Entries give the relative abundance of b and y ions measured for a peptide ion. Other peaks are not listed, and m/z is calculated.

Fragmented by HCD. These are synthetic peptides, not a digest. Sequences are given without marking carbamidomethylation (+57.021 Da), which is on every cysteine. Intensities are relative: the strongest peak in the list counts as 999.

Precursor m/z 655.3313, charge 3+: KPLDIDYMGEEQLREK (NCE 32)
147.113   170 "y1", 226.155   140 "b2", 273.174   10 "y4^2", 276.155   70 "y2", 337.203   50 "y5^2"
339.239   80 "b3", 341.692   30 "b6^2", 401.725   140 "y6^2", 423.224   20 "b7^2", 432.257   250 "y3"
454.266   110 "b4", 466.246   80 "y7^2", 488.744   10 "b8^2", 494.757   310 "y8^2", 517.255   30 "b9^2"
545.341   300 "y4", 560.277   180 "y9^2", 567.350   90 "b5", 581.776   20 "b10^2", 641.808   280 "y10^2"
646.297   30 "b11^2", 673.399   460 "y5", 682.377   519 "b6", 699.322   190 "y11^2", 755.864   230 "y12^2"
802.442   480 "y6", 813.377   430 "y13^2", 844.919   30 "b14^2", 845.440   679 "b7", 869.919   360 "y14^2"
909.441   140 "b15^2", 918.446   999 "y15^2", 931.484   210 "y7", 976.481   150 "b8", 988.506   979 "y8"
1033.502   150 "b9", 1119.546   270 "y9", 1162.545   110 "b10", 1282.610   160 "y10", 1291.588   40 "b11"
1397.637   140 "y11", 1419.646   10 "b12", 1510.721   30 "y12", 1625.748   70 "y13"

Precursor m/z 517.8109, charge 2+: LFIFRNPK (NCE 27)
147.113   30 "y1", 244.166   240 "y2", 261.160   899 "b2", 331.193   20 "y5^2", 358.208   50 "y3"
374.244   80 "b3", 387.735   619 "y6^2", 396.232   20 "b6^2", 461.269   849 "y7^2", 514.310   140 "y4"
661.378   629 "y5", 677.413   50 "b5", 774.462   999 "y6", 791.456   240 "b6", 921.531   190 "y7"

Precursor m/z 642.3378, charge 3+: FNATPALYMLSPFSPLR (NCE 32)
175.119   159 "y1", 262.119   457 "b2", 288.203   21 "y2", 333.156   159 "b3", 358.708   436 "y6^2"
385.256   128 "y3", 402.224   96 "y7^2", 434.203   42 "b4", 472.288   287 "y4", 619.356   276 "y5"
716.409   999 "y6", 746.405   96 "y13^2", 803.441   489 "y7", 916.525   298 "y8", 1047.566   276 "y9"
1210.629   234 "y10", 1323.713   74 "y11", 1491.803   53 "y13"

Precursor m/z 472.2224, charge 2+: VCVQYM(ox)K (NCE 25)
147.113   70 "y1", 260.106   759 "b2", 294.148   80 "y2", 342.673   10 "y5^2", 359.175   80 "b3"
422.688   450 "y6^2", 457.212   220 "y3", 487.233   30 "b4", 585.270   290 "y4", 650.297   20 "b5"
684.339   999 "y5", 797.332   10 "b6", 844.369   460 "y6"

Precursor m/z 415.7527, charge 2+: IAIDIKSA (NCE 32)
177.087   120 "y2", 185.128   939 "b2", 305.182   999 "y3", 323.692   40 "y6^2", 413.239   260 "b4"
418.266   450 "y4", 533.293   470 "y5", 646.377   280 "y6", 717.414   280 "y7"

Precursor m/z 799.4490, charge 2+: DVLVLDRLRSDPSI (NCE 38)
215.103   190 "b2", 219.134   10 "y2", 316.187   50 "y3", 328.187   160 "b3", 427.255   30 "b4"
472.270   90 "y8^2", 540.830   50 "b9^2", 584.346   170 "b10^2", 641.859   999 "b11^2", 733.902   10 "b13^2"
741.936   50 "y13^2"